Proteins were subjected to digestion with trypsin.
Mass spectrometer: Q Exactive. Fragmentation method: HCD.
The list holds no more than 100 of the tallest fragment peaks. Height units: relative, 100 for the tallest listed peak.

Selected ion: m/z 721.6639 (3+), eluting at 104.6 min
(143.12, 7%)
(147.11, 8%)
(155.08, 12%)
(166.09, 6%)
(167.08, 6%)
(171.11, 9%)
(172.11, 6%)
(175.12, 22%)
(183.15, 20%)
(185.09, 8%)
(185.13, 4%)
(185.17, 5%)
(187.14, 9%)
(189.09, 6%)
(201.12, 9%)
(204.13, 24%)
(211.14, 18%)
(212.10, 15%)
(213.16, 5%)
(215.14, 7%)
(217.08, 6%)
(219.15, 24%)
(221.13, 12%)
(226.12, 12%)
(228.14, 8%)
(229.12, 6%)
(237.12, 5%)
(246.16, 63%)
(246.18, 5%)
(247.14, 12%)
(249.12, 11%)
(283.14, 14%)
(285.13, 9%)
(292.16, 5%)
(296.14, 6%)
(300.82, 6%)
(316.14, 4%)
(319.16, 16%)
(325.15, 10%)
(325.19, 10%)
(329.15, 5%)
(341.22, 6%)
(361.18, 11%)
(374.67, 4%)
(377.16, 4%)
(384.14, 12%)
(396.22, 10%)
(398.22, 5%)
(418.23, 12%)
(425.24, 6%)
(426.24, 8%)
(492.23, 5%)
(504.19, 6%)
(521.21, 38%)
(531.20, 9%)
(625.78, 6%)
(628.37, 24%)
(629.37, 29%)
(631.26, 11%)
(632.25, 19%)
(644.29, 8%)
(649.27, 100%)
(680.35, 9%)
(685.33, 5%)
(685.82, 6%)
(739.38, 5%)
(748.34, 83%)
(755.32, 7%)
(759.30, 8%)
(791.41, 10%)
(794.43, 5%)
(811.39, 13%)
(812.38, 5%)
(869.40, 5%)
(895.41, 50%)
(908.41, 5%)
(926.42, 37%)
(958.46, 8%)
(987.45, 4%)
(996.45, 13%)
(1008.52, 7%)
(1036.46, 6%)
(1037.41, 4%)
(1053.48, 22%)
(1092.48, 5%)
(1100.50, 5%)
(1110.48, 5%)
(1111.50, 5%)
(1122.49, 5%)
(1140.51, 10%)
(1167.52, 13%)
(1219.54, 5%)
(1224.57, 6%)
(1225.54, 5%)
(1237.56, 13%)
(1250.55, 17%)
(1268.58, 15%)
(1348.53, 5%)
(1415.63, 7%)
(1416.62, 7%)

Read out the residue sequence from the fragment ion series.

The precursor at m/z 721.6639, charge 3+, has a neutral mass of 2161.970 Da.

Series: y; read from: C-terminus; start: water plus a proton (19.018):
y1 175.12: +156.10 = R
y2 246.16: +71.04 = A
y3 361.18: +115.02 = D
y4 521.21: +160.03 = C(+57.02)
y5 649.27: +128.06 = Q
y6 748.34: +99.07 = V
y7 895.41: +147.07 = F
y8 996.45: +101.04 = T
y9 1053.48: +57.03 = G
y10 1140.51: +87.03 = S
y11 1237.56: +97.05 = P
From the last y ion to the whole peptide (MH+): 925.42 = an unresolved gap

Reading from the N-terminal end, the b series starts at a proton (1.007):
b2 155.08: +154.07 = maybe G + P; order not shown
b3 283.14: +128.06 = Q
b4 396.22: +113.08 = L/I
b6 680.35: +284.13 = maybe F + H; order not shown
b7 811.39: +131.04 = M
b8 926.42: +115.03 = D
b ion 1167.52: +241.10 = an unresolved gap
b ion 1268.58: +101.06 = T

Result: <gap 154.07>QL<gap 284.13>MDPSGTFVQC(+57.02)DAR, incomplete where a mass is shown. Each L may be isoleucine.

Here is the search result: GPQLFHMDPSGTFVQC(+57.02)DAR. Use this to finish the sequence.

The gap of 154.07 is GP, calculated 154.074.
The gap of 284.13 is FH, calculated 284.127.
Peptide mass: 2161.967 Da (calculated).

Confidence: very strong, 99%
Fragment ions:
175.12 y1+
246.16 y2+
361.18 y3+
521.21 y4+
649.27 y5+
748.34 y6+
374.67 y6++
895.41 y7+
996.45 y8+
1053.48 y9+
1140.51 y10+
1237.56 y11+
155.08 b2+
283.14 b3+
396.22 b4+
680.35 b6+
811.39 b7+
926.42 b8+
1167.52 b11+
1268.58 b12+
1415.63 b13+
504.19 y4-NH3+
631.26 y5-H2O+
632.25 y5-NH3+
316.14 y5-H2O++
1122.49 y10-H2O+
908.41 b8-H2O+
1092.48 b10-H2O+
1250.55 b12-H2O+
625.78 b12-H2O++
167.08 int(PS-H2O)
185.09 int(PS)
219.15 int(FV-CO)
221.13 int(TF-CO)
226.12 int(PQ)
228.14 int(VQ)
247.14 int(FV)
249.12 int(TF)
285.13 int(FH)
384.14 int(HMD)
398.22 int(LFH)
531.20 int(FHMD)
1416.62 b13+ 13C